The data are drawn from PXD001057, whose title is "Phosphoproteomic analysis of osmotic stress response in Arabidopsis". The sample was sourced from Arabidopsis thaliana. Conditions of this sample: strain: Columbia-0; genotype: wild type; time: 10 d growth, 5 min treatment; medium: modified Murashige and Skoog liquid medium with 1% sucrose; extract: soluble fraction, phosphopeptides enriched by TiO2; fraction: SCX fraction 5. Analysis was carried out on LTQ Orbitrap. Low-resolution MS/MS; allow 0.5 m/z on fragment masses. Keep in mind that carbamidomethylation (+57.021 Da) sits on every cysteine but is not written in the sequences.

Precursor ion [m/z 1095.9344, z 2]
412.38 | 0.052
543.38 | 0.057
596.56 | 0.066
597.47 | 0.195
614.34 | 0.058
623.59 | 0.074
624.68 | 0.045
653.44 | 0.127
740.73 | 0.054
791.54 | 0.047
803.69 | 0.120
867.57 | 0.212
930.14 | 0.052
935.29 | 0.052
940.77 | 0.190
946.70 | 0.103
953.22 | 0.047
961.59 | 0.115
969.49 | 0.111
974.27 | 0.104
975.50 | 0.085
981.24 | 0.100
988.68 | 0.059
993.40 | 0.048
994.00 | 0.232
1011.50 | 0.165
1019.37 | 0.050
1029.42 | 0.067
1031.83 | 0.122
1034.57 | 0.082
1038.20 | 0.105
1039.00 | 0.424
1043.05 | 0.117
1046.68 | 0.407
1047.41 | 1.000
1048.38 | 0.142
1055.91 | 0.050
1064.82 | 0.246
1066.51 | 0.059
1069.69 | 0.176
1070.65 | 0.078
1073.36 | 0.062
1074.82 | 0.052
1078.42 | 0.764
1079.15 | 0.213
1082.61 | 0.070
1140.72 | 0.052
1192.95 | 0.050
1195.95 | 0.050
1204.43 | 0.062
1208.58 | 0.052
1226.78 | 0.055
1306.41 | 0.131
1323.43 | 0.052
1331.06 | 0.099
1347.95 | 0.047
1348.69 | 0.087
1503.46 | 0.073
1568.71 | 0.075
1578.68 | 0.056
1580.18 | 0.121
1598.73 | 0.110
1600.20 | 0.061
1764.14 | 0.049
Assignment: DGQQNANDGSIGS(+79.97)PM(+15.99)QSSSSK
Confidence in the match: probable, 95%
Lower-ranked matches: DGQQNANDGS(+79.97)IGSPM(+15.99)QSSSSK [outside chance, 5%]
The site of the modification is ambiguous.
PTMs: phosphorylation on S13 and oxidation on M15 | Elemental formula: C80H132N27O41PS | Monoisotopic mass: 2189.8532 Da | Bonds covered: 7 of 20 | From protein: Transcriptional corepressor LEUNIG_HOMOLOG (LUH, O48847) | Taxon: Arabidopsis thaliana | Observed mass: 2189.854 Da | Residues whose order the peaks leave open: D1-N5, N7-D8, G9-S10, I11-G12, P14-M15, Q16-K21
Peak annotations under the best match:
prec-H3PO4++	1047.41
y8+	867.57
y12-H3PO4++ or b6-NH3+	597.47
b13-H2O+	1306.41
b10-H2O+	969.49
b16-H3PO4+	1598.73
y13+	1348.69
y9+	1034.57
b15+	1568.71
b11-H2O+	1082.61
y20-H2O++	1029.42
y10-H2O+	1073.36
y11+	1204.43
b6+	614.34
b5+	543.38
b14-H3PO4+	1323.43
y10-H3PO4+	993.40